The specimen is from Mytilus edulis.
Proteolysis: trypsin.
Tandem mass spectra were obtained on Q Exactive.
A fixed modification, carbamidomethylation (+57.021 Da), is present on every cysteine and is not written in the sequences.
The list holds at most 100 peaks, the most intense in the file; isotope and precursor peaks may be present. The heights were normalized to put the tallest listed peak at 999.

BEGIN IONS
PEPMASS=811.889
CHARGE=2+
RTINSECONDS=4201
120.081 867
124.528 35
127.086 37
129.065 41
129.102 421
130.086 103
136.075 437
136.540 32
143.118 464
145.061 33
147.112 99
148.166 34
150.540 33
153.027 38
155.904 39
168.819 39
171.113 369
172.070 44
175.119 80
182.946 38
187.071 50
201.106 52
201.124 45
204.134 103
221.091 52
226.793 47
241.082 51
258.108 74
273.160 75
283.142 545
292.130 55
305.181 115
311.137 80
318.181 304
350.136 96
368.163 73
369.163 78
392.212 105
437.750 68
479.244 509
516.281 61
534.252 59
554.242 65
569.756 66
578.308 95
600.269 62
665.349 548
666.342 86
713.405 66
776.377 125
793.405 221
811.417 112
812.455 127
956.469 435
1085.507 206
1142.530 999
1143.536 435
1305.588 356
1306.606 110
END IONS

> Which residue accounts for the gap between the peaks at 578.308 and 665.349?
gap=87.041; residue=serine (S); residue mass=87.032

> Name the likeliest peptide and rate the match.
{"AVFYGEYQSVSSTGK": "99%"}

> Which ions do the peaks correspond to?
- 120.081: Imm-F
- 129.102: y1-H2O
- 130.086: y1-NH3
- 136.075: Imm-Y
- 143.118: a2
- 147.112: y1
- 171.113: b2
- 187.071: internal-GE
- 204.134: y2
- 221.091: internal-YG
- 283.142: internal-FY-CO
- 292.130: internal-YQ
- 305.181: y3
- 311.137: internal-FY
- 318.181: b3
- 350.136: internal-YGE
- 392.212: y4
- 479.244: y5
- 534.252: y10-H2O^2
- 578.308: y6
- 665.349: y7
- 776.377: y14^2
- 793.405: y8
- 956.469: y9
- 1085.507: y10
- 1142.530: y11
- 1143.536: y11 isotope
- 1305.588: y12

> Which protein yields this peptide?
Transmembrane protein 87B,Transmembrane protein 87A (MEDL_61722, A0A8S3V881), residues 235 to 249 (shared; other genes: 1).